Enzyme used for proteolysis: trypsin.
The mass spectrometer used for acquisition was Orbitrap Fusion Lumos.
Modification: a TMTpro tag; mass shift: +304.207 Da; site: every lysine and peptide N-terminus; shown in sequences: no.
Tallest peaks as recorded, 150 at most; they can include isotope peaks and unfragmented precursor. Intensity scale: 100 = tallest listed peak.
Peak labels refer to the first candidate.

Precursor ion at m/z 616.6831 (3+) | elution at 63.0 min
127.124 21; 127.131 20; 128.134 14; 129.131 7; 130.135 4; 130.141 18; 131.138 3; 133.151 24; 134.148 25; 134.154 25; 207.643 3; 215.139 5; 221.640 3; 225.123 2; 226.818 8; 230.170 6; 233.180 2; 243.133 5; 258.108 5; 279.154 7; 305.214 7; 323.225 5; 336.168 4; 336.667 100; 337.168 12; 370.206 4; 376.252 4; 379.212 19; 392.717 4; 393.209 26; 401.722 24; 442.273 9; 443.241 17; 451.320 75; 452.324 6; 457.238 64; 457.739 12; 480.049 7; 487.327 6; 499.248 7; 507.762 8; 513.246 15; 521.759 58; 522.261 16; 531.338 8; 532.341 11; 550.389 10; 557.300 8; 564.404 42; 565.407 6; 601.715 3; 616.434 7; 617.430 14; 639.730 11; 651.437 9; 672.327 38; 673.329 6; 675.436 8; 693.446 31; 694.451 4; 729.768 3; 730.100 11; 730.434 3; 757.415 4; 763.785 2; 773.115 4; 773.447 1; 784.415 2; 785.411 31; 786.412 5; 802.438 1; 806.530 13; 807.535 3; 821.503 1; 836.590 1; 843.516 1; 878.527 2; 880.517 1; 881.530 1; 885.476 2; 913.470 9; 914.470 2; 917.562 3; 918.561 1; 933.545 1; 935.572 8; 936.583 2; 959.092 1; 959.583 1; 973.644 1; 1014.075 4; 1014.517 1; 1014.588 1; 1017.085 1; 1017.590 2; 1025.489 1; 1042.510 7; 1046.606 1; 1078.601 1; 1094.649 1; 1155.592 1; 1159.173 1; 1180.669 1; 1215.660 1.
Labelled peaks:
* 451.320 = y_1
* 564.404 = y_2
* 693.446 = y_3
* 806.530 = y_4
* 935.572 = y_5
* 442.273 = b_1
* 221.640 = b_1^2
* 557.300 = b_2
* 279.154 = b_2^2
* 672.327 = b_3
* 336.667 = b_3^2
* 785.411 = b_4
* 393.209 = b_4^2
* 913.470 = b_5
* 457.238 = b_5^2
* 1042.510 = b_6
* 521.759 = b_6^2
* 1155.592 = b_7
* 675.436 = y_3-H2O
* 917.562 = y_5-H2O
* 1046.606 = y_6-NH3
* 1025.489 = b_6-NH3
* 513.246 = b_6-NH3^2
* 757.415 = a_4
* 885.476 = a_5
* 1014.517 = a_6
* 215.139 = int(EL-CO)
* 225.123 = int(EL-H2O)
* 243.133 = int(EL)
* 258.108 = int(QE)
* 305.214 = cleaved tag
* 127.124 = reporter ion
* 127.131 = reporter ion
* 128.134 = reporter ion
* 129.131 = reporter ion
* 130.135 = reporter ion
* 130.141 = reporter ion
* 131.138 = reporter ion
* 133.151 = reporter ion
* 134.148 = reporter ion
* 134.154 = reporter ion
* 337.168 = b_3^2 isotope
* 452.324 = y_1 isotope
* 457.739 = b_5^2 isotope
* 522.261 = b_6^2 isotope
* 565.407 = y_2 isotope
* 673.329 = b_3 isotope
* 694.451 = y_3 isotope
* 786.412 = b_4 isotope
* 807.535 = y_4 isotope
* 914.470 = b_5 isotope
* 918.561 = y_5-H2O isotope
* 936.583 = y_5 isotope
Possible peptides:
- HDDLQELELK (confidence 0.99)
Modified residues: only the fixed ones
Elemental formula: C69[13C]14H136N16[15N]4O26
Theoretical neutral mass: 1847.0286 Da
Matched intensity: 76%
Cleavages seen: 9 of 9
Order taken from the database: none